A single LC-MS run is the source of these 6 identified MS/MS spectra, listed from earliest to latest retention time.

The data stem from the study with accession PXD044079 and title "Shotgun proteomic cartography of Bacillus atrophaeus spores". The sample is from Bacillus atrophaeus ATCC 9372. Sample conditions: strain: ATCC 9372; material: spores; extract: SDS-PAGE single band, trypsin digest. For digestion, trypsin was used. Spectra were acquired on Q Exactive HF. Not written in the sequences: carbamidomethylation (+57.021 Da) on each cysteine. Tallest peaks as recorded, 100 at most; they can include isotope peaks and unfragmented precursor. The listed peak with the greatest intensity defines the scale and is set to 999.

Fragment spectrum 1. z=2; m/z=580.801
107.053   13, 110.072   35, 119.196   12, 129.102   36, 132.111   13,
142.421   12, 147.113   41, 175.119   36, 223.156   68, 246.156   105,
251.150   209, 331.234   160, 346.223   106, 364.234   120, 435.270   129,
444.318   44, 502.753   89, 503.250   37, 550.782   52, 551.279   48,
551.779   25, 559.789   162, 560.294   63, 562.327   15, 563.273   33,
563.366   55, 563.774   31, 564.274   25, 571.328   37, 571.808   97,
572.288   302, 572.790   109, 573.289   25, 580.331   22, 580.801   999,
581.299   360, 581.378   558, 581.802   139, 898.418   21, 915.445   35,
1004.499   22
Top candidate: RGRVEGMEAR
ID confidence: 90%
Mods: none | Matched intensity: 53% | Bond coverage: 3 of 9 | Protein's organism: Bacillus atrophaeus
Labelled peaks: 175.119 (y(1)), 246.156 (y(2)), 502.753 (y(9)++), 503.250 (y(9)++ 13C), 571.808 (precursor-H2O++), 572.288 (precursor-NH3++), 572.790 (precursor-NH3++ 13C), 573.289 (precursor-NH3++ 13C2), 580.801 (precursor++), 581.299 (precursor++ 13C), 581.802 (precursor++ 13C2), 898.418 (b(8)-NH3), 915.445 (b(8)), 1004.499 (y(9))

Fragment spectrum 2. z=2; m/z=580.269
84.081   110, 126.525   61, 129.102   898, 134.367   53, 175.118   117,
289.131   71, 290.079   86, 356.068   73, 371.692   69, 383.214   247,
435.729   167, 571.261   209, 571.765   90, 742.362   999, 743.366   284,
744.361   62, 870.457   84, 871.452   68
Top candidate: ECKPFDAHR
ID confidence: 99%
Mods: only the fixed ones | Matched intensity: 66% | Bond coverage: 4 of 8 | Protein's organism: Bacillus atrophaeus
Labelled peaks: 84.081 (immonium K-NH3), 175.118 (y(1)), 289.131 (internal CK), 290.079 (b(2)), 383.214 (y(3)), 435.729 (y(7)++), 571.261 (precursor-H2O++), 571.765 (precursor-H2O++ 13C), 742.362 (y(6)), 743.366 (y(6) 13C), 870.457 (y(7))

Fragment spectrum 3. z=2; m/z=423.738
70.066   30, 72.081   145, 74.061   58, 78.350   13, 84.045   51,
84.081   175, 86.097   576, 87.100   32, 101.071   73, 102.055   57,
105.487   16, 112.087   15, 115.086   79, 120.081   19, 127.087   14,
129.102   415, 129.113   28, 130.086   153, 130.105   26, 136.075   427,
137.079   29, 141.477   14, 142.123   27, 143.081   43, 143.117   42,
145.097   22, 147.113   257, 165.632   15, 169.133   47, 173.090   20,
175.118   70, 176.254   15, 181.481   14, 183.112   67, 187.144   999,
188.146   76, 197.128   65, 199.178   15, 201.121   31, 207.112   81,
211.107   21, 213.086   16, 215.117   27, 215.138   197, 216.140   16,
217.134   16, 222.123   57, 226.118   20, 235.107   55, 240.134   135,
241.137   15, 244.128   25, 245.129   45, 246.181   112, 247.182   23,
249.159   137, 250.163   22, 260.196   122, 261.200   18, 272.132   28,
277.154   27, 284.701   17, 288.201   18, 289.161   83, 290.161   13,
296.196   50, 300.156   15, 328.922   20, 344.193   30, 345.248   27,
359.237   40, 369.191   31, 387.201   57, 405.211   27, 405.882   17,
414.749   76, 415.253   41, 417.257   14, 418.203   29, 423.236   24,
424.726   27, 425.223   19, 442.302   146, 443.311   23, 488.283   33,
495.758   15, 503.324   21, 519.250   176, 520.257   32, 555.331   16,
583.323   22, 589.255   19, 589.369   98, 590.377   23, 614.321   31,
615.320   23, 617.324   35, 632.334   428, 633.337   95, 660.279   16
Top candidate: TILTENR
ID confidence: 99%
Mods: none | Matched intensity: 43% | Bond coverage: 5 of 6 | Protein's organism: Bacillus atrophaeus
Labelled peaks: 74.061 (a(1)), 84.045 (immonium E-H2O), 86.097 (immonium L/I), 87.100 (immonium L/I 13C), 102.055 (immonium E), 112.087 (immonium R-NH3), 129.113 (immonium R), 175.118 (y(1)), 187.144 (a(2)), 188.146 (a(2) 13C), 197.128 (b(2)-H2O), 215.138 (b(2)), 216.140 (b(2) 13C), 272.132 (y(2)-NH3), 289.161 (y(2)), 290.161 (y(2) 13C), 418.203 (y(3)), 519.250 (y(4)), 520.257 (y(4) 13C), 614.321 (y(5)-H2O), 615.320 (y(5)-H2O 13C), 632.334 (y(5)), 633.337 (y(5) 13C)

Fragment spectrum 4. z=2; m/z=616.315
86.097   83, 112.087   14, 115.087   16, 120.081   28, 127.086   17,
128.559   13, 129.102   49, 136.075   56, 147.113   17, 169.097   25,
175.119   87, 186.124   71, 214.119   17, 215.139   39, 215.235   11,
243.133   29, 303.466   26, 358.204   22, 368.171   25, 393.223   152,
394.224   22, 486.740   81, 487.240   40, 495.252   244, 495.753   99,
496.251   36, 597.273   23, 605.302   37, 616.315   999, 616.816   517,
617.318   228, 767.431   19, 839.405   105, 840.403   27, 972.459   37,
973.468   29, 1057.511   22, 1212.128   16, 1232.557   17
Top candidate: IEPMRPDAFR
ID confidence: 90%
Mods: none | Matched intensity: 85% | Bond coverage: 4 of 9 | Protein's organism: Bacillus atrophaeus
Labelled peaks: 86.097 (immonium L/I), 112.087 (immonium R-NH3), 120.081 (immonium F), 175.119 (y(1)), 215.139 (a(2)), 243.133 (b(2)), 393.223 (y(3)), 394.224 (y(3) 13C), 486.740 (y(8)-NH3++), 487.240 (y(8)-NH3++ 13C), 495.252 (y(8)++), 495.753 (y(8)++ 13C), 496.251 (y(8)++ 13C2), 605.302 (y(5)), 616.315 (precursor++), 616.816 (precursor++ 13C), 617.318 (precursor++ 13C2), 839.405 (b(7)), 840.403 (b(7) 13C), 1057.511 (b(9))

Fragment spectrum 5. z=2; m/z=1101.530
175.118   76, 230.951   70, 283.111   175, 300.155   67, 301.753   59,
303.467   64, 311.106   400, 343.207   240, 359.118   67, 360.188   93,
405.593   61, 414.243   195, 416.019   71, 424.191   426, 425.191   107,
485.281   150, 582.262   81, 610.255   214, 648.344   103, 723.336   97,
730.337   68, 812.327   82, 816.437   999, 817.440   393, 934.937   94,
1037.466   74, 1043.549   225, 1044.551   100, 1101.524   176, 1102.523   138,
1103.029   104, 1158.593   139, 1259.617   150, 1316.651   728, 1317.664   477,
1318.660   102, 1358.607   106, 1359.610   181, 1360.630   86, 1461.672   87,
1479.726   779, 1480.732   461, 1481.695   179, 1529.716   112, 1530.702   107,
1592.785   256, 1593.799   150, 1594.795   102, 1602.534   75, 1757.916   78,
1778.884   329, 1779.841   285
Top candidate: M(ox)YLGEIYGTDNIPAYAAPAR
ID confidence: 99%
Mods: oxidation on M1 | Matched intensity: 77% | Bond coverage: 14 of 19 | Protein's organism: Bacillus atrophaeus
Labelled peaks: 175.118 (y(1)), 283.111 (a(2)), 300.155 (internal LGE), 311.106 (b(2)), 343.207 (y(3)), 360.188 (b(3)-CH4SO), 414.243 (y(4)), 424.191 (b(3)), 425.191 (b(3) 13C), 485.281 (y(5)), 610.255 (b(5)), 648.344 (y(6)), 723.336 (b(6)), 816.437 (y(8)), 817.440 (y(8) 13C), 1043.549 (y(10)), 1044.551 (y(10) 13C), 1101.524 (precursor++), 1158.593 (y(11)), 1259.617 (y(12)), 1316.651 (y(13)), 1317.664 (y(13) 13C), 1318.660 (y(13) 13C2), 1479.726 (y(14)), 1480.732 (y(14) 13C), 1592.785 (y(15)), 1593.799 (y(15) 13C), 1594.795 (y(15) 13C2), 1778.884 (y(17))

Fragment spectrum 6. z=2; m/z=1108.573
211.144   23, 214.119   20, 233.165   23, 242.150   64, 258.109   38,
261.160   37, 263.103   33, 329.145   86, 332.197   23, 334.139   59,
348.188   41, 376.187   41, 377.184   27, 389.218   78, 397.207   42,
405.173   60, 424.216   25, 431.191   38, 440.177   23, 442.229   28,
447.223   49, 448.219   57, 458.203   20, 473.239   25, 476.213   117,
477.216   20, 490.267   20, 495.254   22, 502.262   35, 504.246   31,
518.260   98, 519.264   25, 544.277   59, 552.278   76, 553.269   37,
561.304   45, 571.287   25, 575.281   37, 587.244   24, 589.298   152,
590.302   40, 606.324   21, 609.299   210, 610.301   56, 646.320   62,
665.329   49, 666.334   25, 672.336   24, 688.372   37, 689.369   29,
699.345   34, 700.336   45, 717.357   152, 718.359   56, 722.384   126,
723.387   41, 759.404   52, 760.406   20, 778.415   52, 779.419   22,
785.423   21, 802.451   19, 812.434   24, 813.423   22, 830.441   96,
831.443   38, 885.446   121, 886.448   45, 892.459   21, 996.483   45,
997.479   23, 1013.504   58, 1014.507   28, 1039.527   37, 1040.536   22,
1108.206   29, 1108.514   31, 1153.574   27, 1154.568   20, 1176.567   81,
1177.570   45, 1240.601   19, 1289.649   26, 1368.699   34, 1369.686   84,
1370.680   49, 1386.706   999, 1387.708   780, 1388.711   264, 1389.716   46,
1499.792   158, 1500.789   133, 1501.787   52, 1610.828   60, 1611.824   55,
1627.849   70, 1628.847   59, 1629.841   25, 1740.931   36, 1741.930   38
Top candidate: AAADFLQIPLYQYLGGFNSK
ID confidence: 99%
Mods: none | Matched intensity: 84% | Bond coverage: 15 of 19 | Protein's organism: Bacillus atrophaeus
Labelled peaks: 211.144 (internal IP), 214.119 (b(3)), 233.165 (internal FL-CO), 242.150 (internal LQ), 258.109 (internal AAD), 261.160 (internal FL), 263.103 (internal DF), 329.145 (b(4)), 334.139 (internal ADF), 348.188 (y(3)), 376.187 (internal DFL), 389.218 (internal FLQ), 405.173 (internal AADF), 447.223 (internal ADFL), 448.219 (a(5)), 458.203 (b(5)-H2O), 476.213 (b(5)), 477.216 (b(5) 13C), 495.254 (y(4)), 504.246 (internal DFLQ), 552.278 (y(5)), 561.304 (a(6)), 571.287 (b(6)-H2O), 589.298 (b(6)), 590.302 (b(6) 13C), 609.299 (y(6)), 610.301 (y(6) 13C), 665.329 (internal PLYQY), 666.334 (internal PLYQY 13C), 699.345 (b(7)-H2O), 700.336 (b(7)-NH3), 717.357 (b(7)), 718.359 (b(7) 13C), 722.384 (y(7)), 723.387 (y(7) 13C), 778.415 (internal PLYQYL), 779.419 (internal PLYQYL 13C), 802.451 (a(8)), 812.434 (b(8)-H2O), 830.441 (b(8)), 831.443 (b(8) 13C), 885.446 (y(8)), 886.448 (y(8) 13C), 996.483 (y(9)-NH3), 997.479 (y(9)-NH3 13C), 1013.504 (y(9)), 1014.507 (y(9) 13C), 1176.567 (y(10)), 1177.570 (y(10) 13C), 1289.649 (y(11)), 1368.699 (y(12)-H2O), 1369.686 (y(12)-NH3), 1370.680 (y(12)-NH3 13C), 1386.706 (y(12)), 1387.708 (y(12) 13C), 1388.711 (y(12) 13C2), 1389.716 (y(12) 13C3), 1499.792 (y(13)), 1500.789 (y(13) 13C), 1501.787 (y(13) 13C2), 1610.828 (y(14)-NH3), 1611.824 (y(14)-NH3 13C), 1627.849 (y(14)), 1628.847 (y(14) 13C), 1629.841 (y(14) 13C2), 1740.931 (y(15)), 1741.930 (y(15) 13C)